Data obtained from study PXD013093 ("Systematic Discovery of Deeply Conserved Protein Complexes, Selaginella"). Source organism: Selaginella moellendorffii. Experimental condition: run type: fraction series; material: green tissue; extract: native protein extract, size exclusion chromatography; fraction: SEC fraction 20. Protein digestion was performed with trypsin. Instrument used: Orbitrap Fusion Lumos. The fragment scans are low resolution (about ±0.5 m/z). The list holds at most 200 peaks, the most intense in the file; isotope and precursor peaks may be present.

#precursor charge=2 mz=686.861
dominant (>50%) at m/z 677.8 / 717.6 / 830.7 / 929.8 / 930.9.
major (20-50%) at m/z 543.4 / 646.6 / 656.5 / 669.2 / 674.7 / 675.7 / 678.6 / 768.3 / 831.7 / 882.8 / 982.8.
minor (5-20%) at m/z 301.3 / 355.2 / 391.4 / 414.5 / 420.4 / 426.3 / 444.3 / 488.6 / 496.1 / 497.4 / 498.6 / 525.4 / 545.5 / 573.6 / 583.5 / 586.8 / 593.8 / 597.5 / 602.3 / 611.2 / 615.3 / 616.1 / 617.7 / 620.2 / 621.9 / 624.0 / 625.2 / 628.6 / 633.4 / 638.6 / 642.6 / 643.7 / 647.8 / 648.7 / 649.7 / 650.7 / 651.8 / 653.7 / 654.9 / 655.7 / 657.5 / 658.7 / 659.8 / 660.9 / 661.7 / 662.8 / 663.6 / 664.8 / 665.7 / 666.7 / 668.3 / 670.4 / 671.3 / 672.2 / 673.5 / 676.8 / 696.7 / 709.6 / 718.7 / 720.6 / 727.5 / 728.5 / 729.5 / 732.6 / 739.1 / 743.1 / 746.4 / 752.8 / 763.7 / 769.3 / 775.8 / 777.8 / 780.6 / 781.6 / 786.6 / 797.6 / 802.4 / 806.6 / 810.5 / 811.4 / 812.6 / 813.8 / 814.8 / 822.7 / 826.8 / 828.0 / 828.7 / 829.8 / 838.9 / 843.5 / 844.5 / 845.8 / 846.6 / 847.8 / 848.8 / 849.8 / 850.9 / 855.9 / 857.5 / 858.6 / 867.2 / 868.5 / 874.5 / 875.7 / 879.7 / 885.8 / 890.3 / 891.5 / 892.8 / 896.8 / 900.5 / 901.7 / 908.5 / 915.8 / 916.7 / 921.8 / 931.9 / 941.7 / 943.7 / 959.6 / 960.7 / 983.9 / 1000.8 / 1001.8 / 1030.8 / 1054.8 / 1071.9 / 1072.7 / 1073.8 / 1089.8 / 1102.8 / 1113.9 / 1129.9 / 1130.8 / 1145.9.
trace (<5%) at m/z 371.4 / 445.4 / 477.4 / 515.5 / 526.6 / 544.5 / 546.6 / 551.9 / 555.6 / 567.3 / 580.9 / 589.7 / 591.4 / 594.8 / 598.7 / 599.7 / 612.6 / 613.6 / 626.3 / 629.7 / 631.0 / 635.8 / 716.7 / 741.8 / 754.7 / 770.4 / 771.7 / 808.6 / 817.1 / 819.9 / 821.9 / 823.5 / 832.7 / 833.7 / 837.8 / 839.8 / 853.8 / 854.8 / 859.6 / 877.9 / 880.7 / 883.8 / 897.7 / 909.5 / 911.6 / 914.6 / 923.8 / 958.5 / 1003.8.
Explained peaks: 301.3 y3, 414.5 y4, 426.3 b5-H2O, 444.3 b5, 445.4 b5 isotope, 515.5 a6, 525.4 b6-H2O, 543.4 b6, 544.5 b6 isotope, 545.5 y5, 546.6 y5 isotope, 638.6 b7-H2O, 646.6 y6, 656.5 b7, 657.5 b7 isotope, 677.8 prec-H2O++, 717.6 y7, 718.7 y7 isotope, 727.5 b8, 728.5 b8 isotope, 810.5 b9-H2O, 830.7 y8, 831.7 y8 isotope, 929.8 y9, 941.7 b10-H2O, 959.6 b10, 1000.8 y10, 1001.8 y10 isotope, 1072.7 b11, 1073.8 b11 isotope
Best candidate: EGDAAVLATMLGPK
Confidence: secure
Modified residues: none; Elemental formula: C59H101N15O20S; Calculated monoisotopic mass: 1371.7068 Da; Matched intensity: 32%; Backbone bonds with an ion: 8 of 13; Taxon: Selaginella moellendorffii; Neutral mass: 1371.707 Da